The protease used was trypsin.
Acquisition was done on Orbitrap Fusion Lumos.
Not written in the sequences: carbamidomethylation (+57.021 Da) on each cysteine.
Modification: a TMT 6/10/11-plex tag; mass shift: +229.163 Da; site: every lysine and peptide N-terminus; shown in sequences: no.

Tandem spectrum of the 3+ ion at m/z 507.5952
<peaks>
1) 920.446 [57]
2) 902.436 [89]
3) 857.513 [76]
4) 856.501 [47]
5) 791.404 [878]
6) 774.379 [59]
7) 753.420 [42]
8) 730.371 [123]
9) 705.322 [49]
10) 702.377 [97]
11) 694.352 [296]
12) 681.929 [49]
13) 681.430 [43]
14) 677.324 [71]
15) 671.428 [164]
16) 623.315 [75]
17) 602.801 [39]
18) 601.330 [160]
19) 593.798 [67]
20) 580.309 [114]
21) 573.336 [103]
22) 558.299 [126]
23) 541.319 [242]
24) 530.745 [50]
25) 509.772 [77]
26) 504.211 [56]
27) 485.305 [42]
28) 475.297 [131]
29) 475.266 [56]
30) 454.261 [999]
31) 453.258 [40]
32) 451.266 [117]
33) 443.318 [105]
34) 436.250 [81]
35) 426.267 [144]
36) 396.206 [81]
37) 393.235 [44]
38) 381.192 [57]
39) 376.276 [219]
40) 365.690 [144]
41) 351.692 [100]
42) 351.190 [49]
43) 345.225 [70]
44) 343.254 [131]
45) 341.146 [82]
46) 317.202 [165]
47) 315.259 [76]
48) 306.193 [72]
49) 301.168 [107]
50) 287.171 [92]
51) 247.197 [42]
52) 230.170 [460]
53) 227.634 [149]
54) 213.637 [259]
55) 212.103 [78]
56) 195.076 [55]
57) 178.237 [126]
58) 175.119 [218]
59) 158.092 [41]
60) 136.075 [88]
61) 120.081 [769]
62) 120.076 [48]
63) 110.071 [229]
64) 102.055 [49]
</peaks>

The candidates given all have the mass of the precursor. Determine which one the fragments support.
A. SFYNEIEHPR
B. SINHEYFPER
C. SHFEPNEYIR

SHFEPNEYIR, choice C. b and y ions matched: 3 for A, 3 for B and 14 for C.

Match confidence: 99%
Fragment annotation: {"454.261": "b(2)", "791.404": "y(6)", "120.081": "imm. F", "230.170": "whole tag", "694.352": "y(5)", "110.071": "imm. H", "175.119": "y(1)", "317.202": "b(1)", "601.330": "b(3)", "227.634": "b(2)++", "426.267": "a(2)", "365.690": "b(4)++", "730.371": "b(4)", "451.266": "y(3)", "580.309": "y(4)", "301.168": "b(3)++", "573.336": "a(3)", "702.377": "a(4)", "902.436": "y(7)-H2O", "136.075": "imm. Y", "341.146": "internal EPN", "436.250": "b(2)-H2O", "396.206": "y(6)++", "212.103": "internal PN", "677.324": "y(5)-NH3", "774.379": "y(6)-NH3", "920.446": "y(7)", "504.211": "internal PNEY", "102.055": "imm. E", "158.092": "y(1)-NH3"}